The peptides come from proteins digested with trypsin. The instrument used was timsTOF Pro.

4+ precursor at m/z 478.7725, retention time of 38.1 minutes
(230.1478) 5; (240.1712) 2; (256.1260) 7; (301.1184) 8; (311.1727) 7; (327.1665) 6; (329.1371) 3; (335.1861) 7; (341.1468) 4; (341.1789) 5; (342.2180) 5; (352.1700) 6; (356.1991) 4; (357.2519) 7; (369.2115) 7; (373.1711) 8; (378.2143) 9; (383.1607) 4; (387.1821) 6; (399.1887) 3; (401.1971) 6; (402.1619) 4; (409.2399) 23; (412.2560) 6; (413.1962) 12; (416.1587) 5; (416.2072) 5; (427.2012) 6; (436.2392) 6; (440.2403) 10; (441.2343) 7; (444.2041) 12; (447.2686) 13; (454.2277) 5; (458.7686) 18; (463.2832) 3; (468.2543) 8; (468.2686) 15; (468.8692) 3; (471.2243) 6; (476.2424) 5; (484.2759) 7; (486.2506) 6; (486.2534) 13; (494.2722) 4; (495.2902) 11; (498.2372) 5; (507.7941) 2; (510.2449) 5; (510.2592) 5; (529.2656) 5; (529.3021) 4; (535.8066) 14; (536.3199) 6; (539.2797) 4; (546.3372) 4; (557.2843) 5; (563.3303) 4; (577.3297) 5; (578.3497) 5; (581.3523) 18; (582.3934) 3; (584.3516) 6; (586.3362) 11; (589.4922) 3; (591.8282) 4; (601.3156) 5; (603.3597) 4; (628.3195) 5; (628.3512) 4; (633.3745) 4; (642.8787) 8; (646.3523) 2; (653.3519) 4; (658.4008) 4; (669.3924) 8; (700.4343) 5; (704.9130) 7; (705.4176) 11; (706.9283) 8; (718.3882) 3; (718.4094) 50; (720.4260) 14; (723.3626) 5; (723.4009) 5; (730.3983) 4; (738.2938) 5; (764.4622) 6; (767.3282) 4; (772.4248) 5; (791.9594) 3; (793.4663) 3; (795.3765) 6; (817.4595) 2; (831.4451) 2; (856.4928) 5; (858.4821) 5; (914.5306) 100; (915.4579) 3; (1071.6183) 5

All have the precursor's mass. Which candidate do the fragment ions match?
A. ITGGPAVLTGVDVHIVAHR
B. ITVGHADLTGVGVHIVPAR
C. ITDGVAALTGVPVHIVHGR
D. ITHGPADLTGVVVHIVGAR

Selected: C, ITDGVAALTGVPVHIVHGR. Looking at matched b and y ions, we get 0 for A, 0 for B, 13 for C and 0 for D.

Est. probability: 99%
Peak labels:
mz,ion
352.1700,y3-NH3+
373.1711,int(TDGV)
387.1821,b4+
409.2399,y7++
447.2686,int(PVHI)
468.2543,b5-H2O+
468.2686,y4+
486.2534,b5+
535.8066,y10++
539.2797,b6-H2O+
546.3372,int(PVHIV)
557.2843,b6+
577.3297,y11-H2O++
581.3523,y5+
586.3362,y11++
628.3195,b7+
642.8787,y12++
669.3924,y13-H2O++
704.9130,y14-H2O++
705.4176,y14-NH3++
718.4094,y6+
723.4009,b8-H2O+
791.9594,y16++
914.5306,y8+